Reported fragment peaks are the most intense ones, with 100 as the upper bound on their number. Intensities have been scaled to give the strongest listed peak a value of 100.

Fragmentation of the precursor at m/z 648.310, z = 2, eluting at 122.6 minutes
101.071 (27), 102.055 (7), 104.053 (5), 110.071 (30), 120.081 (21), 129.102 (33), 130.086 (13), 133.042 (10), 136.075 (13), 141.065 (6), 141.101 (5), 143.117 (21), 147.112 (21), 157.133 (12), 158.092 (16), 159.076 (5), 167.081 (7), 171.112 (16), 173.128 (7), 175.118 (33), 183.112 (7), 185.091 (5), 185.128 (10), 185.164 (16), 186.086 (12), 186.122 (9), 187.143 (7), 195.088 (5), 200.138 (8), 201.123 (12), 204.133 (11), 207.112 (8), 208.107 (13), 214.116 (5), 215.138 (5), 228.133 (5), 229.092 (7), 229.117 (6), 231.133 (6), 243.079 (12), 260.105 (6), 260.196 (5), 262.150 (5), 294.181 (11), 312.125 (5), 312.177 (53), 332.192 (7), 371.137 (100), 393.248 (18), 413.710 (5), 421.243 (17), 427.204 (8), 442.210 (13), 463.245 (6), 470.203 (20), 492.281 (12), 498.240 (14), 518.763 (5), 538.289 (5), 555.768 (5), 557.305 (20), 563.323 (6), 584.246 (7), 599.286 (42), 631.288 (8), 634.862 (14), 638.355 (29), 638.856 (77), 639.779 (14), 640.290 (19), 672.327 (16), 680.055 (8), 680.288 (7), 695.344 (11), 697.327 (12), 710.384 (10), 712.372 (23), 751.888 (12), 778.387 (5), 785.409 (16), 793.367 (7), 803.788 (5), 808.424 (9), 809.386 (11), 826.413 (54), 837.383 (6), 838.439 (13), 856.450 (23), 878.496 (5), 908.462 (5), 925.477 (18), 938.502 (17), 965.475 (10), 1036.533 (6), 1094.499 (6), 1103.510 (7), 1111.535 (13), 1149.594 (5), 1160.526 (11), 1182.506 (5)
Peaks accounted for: 175.118 y1+ +R; 312.177 y2+ +H; 427.204 y3+ +D; 498.240 y4+ +A; 599.286 y5+ +T; 712.372 y6+ +L; 826.413 y7+ +N; 413.710 y7++; 925.477 y8+ +V; 463.245 y8++; 243.079 b2+ +[-17.0265]-QM; 371.137 b3+ +Q; 470.203 b4+ +V; 584.246 b5+ +N; 697.327 b6+ +L; 158.092 y1-NH3+; 695.344 y6-NH3+; 809.386 y7-NH3+; 908.462 y8-NH3+; 518.763 y9-NH3++; 442.210 a4+; 101.071 imm. Q; 104.053 imm. M; 110.071 imm. H
Proposed sequence: [-17.0265]-QMQVNLTADHR, 99%
PTMs: cyclisation to pyroglutamate on the N-terminus
Calculated mass: 1294.6088 Da
Share of listed intensity explained: 38%
Bonds covered: 9 of 10
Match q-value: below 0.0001
Probably co-isolated: QPLVAIDGPAGAGK [z=2] - 147.112 y1+; 204.133 y2+; 332.192 y4+; 557.305 y7+; 672.327 y8+; 785.409 y9+; 856.450 y10+

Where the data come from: Conditions of this sample: organism: Synechococcus; treatment: cyanophage infection. Protein cleavage by trypsin. Fragmentation by HCD; spectra measured on Q Exactive.